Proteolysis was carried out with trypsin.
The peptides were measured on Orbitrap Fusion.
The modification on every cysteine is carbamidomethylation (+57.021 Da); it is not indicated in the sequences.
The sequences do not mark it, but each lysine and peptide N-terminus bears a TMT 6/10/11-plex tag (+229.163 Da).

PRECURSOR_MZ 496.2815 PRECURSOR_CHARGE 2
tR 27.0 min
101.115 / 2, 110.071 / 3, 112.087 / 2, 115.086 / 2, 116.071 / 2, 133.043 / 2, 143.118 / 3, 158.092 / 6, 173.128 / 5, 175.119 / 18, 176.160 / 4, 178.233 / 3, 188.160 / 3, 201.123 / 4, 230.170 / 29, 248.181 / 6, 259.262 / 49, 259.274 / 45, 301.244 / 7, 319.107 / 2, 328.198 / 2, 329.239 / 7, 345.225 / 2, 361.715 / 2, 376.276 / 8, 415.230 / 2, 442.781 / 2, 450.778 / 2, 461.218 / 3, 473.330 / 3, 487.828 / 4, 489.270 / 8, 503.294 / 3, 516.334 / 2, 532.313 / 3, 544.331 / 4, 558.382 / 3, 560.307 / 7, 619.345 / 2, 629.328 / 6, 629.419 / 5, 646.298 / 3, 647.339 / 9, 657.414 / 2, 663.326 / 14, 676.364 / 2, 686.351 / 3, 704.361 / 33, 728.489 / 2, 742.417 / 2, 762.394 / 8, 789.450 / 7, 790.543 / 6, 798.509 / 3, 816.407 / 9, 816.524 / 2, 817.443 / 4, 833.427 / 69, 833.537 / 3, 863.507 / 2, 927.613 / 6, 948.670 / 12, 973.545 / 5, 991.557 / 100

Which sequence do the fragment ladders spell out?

Precursor at m/z 496.2815 and 2+, hence neutral mass 990.548 Da.

From the C-terminus, the y series, with water plus one proton (19.018) as its origin:
y1 175.119: +156.101 = R
y3 345.225: +170.106 = maybe A + V, or G + L/I; order not shown
y5 503.294: +158.069 = maybe A + S, or G + T; order not shown
y6 663.326: +160.032 = C(+57.02)
Remaining mass between the last y ion and MH+: 328.23 = V with the terminal +229.16

Reading from the N-terminal end, the b series starts at a proton (1.007):
b1 329.239: +328.232 = V with the terminal +229.16
b2 489.270: +160.031 = C(+57.02)
b3 560.307: +71.037 = A
b4 647.339: +87.032 = S
b5 704.361: +57.022 = G
b6 817.443: +113.082 = L/I
From the final b ion to the whole peptide (MH+ minus water): 156.10 = R

The spectrum is assigned to VCASGLR, calculated mass 990.548 Da. The steps do not tell L from I, so the letters chosen there are not shown by the ladders.

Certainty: almost certain
Identified fragments: 175.119 y1, 345.225 y3, 503.294 y5, 663.326 y6, 329.239 b1, 489.270 b2, 560.307 b3, 647.339 b4, 704.361 b5, 817.443 b6, 158.092 y1-NH3, 328.198 y3-NH3, 415.230 y4-NH3, 646.298 y6-NH3, 629.328 b4-H2O, 686.351 b5-H2O, 301.244 a1, 532.313 a3, 619.345 a4, 676.364 a5, 789.450 a6, 991.557 p, 319.107 int CAS, 112.087 Imm-R-NH3, 133.043 Imm-C(cam), 230.170 cleaved tag